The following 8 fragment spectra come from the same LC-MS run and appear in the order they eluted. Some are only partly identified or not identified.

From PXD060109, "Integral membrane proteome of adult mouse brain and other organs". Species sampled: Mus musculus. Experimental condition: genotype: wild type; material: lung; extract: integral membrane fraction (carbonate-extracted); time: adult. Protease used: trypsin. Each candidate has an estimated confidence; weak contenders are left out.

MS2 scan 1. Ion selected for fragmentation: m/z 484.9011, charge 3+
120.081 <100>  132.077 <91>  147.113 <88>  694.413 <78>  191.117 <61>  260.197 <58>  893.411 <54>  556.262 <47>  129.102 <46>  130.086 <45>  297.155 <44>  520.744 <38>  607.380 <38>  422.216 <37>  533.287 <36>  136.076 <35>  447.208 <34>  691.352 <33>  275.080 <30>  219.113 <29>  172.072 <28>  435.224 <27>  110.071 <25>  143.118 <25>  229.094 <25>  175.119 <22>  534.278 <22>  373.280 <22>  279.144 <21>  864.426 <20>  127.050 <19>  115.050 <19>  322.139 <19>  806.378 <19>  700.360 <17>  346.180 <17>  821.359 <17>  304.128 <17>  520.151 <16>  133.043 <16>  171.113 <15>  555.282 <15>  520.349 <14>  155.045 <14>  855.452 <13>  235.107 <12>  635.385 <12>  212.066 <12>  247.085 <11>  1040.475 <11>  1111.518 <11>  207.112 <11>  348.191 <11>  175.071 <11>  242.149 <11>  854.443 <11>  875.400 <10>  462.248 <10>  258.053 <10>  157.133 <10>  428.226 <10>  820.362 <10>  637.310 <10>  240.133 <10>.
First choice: GNGIAFSDGERW(ox)K (prob. 70%)
Interpreted peaks:
120.081	imm F
129.102	y1-H2O
130.086	y1-NH3
147.113	y1
155.045	b2-NH3
172.072	b2
212.066	b3-NH3
229.094	b3
242.149	int GIA
346.180	y5^2
447.208	y7^2
520.744	y8^2
556.262	y9^2
691.352	y5
806.378	y6
875.400	y7-H2O
893.411	y7
1040.475	y8
1111.518	y9

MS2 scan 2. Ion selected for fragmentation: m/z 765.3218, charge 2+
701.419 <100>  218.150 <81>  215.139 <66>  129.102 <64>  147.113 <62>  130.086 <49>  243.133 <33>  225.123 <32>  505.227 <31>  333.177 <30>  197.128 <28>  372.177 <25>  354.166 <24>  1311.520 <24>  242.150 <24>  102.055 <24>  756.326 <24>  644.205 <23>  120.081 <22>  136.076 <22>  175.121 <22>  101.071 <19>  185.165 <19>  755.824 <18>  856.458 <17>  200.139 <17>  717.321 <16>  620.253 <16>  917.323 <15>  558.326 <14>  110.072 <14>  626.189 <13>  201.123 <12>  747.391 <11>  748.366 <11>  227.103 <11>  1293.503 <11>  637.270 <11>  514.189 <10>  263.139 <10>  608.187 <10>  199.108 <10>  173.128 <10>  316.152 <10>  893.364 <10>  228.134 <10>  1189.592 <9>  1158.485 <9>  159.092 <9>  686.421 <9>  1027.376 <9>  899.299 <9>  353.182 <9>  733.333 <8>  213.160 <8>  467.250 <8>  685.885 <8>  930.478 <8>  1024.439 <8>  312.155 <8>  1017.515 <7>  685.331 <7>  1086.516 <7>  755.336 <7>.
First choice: no confident match

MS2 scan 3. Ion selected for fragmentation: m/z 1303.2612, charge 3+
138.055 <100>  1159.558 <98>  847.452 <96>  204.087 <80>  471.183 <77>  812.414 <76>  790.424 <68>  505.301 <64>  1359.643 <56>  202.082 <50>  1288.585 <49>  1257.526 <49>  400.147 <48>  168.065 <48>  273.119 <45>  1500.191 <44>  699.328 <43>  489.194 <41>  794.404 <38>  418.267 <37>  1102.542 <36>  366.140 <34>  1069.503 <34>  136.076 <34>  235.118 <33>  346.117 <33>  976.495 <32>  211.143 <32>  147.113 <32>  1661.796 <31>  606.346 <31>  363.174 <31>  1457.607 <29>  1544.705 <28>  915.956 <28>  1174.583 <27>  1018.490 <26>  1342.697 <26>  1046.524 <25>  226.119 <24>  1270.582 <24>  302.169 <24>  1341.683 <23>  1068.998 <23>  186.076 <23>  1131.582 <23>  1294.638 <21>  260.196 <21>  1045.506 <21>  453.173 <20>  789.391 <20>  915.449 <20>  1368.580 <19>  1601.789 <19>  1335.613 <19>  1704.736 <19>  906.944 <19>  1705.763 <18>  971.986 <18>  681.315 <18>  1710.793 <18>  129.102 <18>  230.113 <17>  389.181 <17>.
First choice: SGGASEPLLPHQPSLETQLYC(cam)GQAEGGS(ph)EGPSTSGTLK (prob. 99%)
Modifications: carbamidomethylation on C21 and phosphorylation on S28
Chemical formula: C161H256N45O64PS
Intensity explained: 68%
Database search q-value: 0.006
Interpreted peaks:
129.102	y1-H2O
136.076	imm Y
147.113	y1
202.082	b3
211.143	int PL
226.119	int QP
230.113	int TQ
235.118	int PH
260.196	y2
273.119	b4
346.117	int C(cam)GQ
363.174	int PHQ
418.267	y4
471.183	b6-H2O
489.194	b6
505.301	y5
606.346	y6
681.315	b8-H2O
699.328	b8
790.424	y8
794.404	b9-H2O
812.414	b9
847.452	y9
906.944	b18-NH3^2
915.449	b18^2
915.956	b18^2 isotope
971.986	b19^2
976.495	y10
1045.506	y11-H3PO4
1046.524	b11
1102.542	y12-H3PO4
1159.558	y13-H3PO4
1174.583	b12
1257.526	y13
1270.582	p-H3PO4^3
1288.585	y14-H3PO4
1359.643	y15-H3PO4
1368.580	y14-H2O
1457.607	y15
1544.705	y17-H3PO4
1704.736	y18-H3PO4

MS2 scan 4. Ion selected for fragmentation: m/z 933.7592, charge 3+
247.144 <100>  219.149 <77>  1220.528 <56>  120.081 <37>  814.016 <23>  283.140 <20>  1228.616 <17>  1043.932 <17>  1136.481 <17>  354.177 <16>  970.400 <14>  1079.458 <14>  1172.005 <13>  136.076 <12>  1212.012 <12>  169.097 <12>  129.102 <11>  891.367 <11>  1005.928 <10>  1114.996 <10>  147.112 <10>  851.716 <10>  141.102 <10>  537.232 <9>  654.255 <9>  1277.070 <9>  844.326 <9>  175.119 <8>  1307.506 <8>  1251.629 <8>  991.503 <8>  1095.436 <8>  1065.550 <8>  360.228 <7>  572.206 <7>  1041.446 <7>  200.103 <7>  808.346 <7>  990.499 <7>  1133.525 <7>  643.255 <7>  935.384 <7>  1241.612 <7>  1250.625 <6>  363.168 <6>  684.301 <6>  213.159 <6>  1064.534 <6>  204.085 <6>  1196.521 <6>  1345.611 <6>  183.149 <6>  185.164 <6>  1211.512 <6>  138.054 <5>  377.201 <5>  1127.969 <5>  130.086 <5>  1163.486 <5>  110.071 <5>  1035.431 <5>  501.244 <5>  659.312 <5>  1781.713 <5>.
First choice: unidentified

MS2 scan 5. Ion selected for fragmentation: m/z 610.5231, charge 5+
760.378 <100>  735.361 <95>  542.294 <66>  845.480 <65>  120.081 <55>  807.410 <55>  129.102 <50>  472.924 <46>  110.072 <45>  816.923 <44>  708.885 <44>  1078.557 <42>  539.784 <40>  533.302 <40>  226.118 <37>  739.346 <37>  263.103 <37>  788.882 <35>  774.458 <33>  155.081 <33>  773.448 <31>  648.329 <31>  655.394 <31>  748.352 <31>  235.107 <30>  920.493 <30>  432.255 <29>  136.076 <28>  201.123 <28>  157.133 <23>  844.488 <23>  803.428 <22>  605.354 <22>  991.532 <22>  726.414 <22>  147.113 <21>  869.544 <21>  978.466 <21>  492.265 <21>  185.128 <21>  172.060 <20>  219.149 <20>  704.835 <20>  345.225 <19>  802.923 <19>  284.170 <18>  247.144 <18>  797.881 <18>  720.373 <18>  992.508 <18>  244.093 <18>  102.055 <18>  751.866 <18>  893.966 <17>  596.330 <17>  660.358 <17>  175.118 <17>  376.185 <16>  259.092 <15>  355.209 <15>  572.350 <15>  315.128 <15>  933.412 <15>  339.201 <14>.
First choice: (cam)-KVADALANAAGHLDDLPGALSALSDLHAHK (prob. 30%) or KVAD(cam)ALANAAGHLDDLPGALSALSDLHAHK (prob. 25%) or K(cam)VADALANAAGHLDDLPGALSALSDLHAHK (prob. 15%)
The fragments leave the site open.
Interpreted peaks for the first candidate:
110.072	imm H
129.102	y1-H2O
147.113	y1
226.118	int PGA
284.170	y2
339.201	b3-NH3
355.209	y3
472.924	y14^3
492.265	y4
539.784	y10^2
542.294	b5
596.330	y11^2
605.354	y5
660.358	y13^2
708.885	y14^2
720.373	y6
726.414	b7
751.866	b15-NH3^2
760.378	b15^2
807.410	y7
816.923	b16^2
893.966	b18^2
920.493	y8
991.532	y9
1078.557	y10

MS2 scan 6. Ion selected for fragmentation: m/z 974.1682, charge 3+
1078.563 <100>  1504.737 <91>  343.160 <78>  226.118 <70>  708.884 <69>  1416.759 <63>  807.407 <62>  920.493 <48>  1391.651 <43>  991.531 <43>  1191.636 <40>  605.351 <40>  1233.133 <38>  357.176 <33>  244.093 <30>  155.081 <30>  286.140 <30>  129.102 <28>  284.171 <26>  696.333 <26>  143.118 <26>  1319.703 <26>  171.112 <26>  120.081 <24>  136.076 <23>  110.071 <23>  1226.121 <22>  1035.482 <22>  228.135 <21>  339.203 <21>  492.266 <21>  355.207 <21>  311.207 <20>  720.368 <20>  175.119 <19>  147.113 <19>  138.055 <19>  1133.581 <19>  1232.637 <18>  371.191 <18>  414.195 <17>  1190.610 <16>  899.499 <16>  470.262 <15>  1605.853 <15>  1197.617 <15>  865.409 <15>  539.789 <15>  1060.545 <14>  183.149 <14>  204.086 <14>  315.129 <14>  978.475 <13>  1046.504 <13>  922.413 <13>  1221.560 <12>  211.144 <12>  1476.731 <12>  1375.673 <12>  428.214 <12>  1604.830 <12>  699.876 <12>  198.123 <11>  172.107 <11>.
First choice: VADALANAAGH(cam)LDDLPGALSALSDLHAHK (prob. 50%) or VADALANAAGHLD(cam)DLPGALSALSDLHAHK (prob. 10%) or VADALANAAGHLDD(cam)LPGALSALSDLHAHK (prob. 10%)
The fragments leave the site open.
Interpreted peaks for the first candidate:
110.071	imm H
129.102	y1-H2O
143.118	a2
147.113	y1
155.081	int PG
171.112	b2
183.149	int LP-CO
211.144	int LP
226.118	int PGA
284.171	y2
286.140	b3
339.203	int LPGA
355.207	y3
357.176	b4
371.191	int ADAL
470.262	b5
492.266	y4
539.789	y10^2
605.351	y5
696.333	b14^2
699.876	y14-H2O^2
708.884	y14^2
807.407	y7
920.493	y8
991.531	y9
1060.545	y10-H2O
1078.563	y10
1133.581	y22^2
1190.610	y23^2
1191.636	y11
1226.121	y24^2
1319.703	y13
1391.651	b14
1416.759	y14
1504.737	b15

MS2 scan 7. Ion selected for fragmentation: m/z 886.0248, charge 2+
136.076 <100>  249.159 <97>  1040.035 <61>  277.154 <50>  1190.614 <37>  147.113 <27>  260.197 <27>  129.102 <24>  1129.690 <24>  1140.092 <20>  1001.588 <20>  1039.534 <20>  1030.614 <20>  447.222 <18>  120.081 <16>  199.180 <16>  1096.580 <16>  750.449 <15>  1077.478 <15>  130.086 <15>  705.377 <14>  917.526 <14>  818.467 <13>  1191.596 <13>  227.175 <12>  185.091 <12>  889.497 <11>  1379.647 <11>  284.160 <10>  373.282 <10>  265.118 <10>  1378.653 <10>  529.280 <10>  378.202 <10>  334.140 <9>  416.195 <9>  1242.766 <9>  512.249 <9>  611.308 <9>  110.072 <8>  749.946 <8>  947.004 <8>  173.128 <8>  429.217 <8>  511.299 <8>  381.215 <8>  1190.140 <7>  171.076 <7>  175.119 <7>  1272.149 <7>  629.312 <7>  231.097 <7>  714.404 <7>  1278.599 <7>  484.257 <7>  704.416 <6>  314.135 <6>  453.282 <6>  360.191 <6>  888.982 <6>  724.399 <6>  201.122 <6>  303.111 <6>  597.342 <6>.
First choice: LLGNMIVIVLGHH(cam)LGK (prob. 70%)
Interpreted peaks:
110.072	imm H
129.102	y1-H2O
130.086	y1-NH3
147.113	y1
199.180	a2
227.175	b2
303.111	int GNM
381.215	b4-NH3
416.195	int LGNM
511.299	y4
512.249	b5-NH3
529.280	b5
705.377	y6
724.399	b7-NH3
818.467	y7
917.526	y8
1030.614	y9
1129.690	y10
1242.766	y11

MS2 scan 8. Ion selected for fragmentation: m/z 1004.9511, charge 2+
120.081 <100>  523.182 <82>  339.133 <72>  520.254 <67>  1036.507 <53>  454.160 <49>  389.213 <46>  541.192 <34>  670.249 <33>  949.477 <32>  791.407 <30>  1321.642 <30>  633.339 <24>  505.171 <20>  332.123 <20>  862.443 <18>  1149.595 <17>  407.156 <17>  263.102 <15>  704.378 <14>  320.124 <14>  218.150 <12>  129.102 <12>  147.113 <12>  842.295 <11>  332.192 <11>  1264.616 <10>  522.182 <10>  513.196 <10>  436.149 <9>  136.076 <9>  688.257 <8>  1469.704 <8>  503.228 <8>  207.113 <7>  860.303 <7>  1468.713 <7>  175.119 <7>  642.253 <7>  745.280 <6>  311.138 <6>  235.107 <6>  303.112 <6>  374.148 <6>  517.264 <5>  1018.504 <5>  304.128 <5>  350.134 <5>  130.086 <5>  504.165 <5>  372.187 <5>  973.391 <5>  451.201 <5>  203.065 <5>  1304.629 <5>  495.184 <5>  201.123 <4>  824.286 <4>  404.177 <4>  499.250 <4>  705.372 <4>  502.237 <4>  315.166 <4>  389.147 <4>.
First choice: (fo)-YFDSFGDLSSASAIMGNAK (prob. 85%)
Modifications: formylation on the N-terminus
Chemical formula: C88H129N21O31S
Intensity explained: 91%
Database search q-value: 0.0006
Interpreted peaks:
120.081	imm F
129.102	y1-H2O
130.086	y1-NH3
136.076	imm Y
147.113	y1
201.123	y2-NH3
203.065	int DS
207.113	int SF-CO
218.150	y2
235.107	int SF
263.102	int FD
303.112	int MGN
311.138	a2
315.166	y3-NH3
320.124	int FGD
332.123	int FDS-H2O
332.192	y3
339.133	b2
350.134	int FDS
372.187	y4-NH3
374.148	int MGNA
389.213	y4
407.156	int DSFG
436.149	b3-H2O
454.160	b3
503.228	y5-NH3
513.196	a4
520.254	y5
523.182	b4-H2O
541.192	b4
633.339	y6
670.249	b5-H2O
688.257	b5
704.378	y7
745.280	b6
791.407	y8
842.295	b7-H2O
860.303	b7
862.443	y9
949.477	y10
973.391	b8
1018.504	y11-H2O
1036.507	y11
1149.595	y12
1264.616	y13
1321.642	y14
1468.713	y15
1469.704	y15 isotope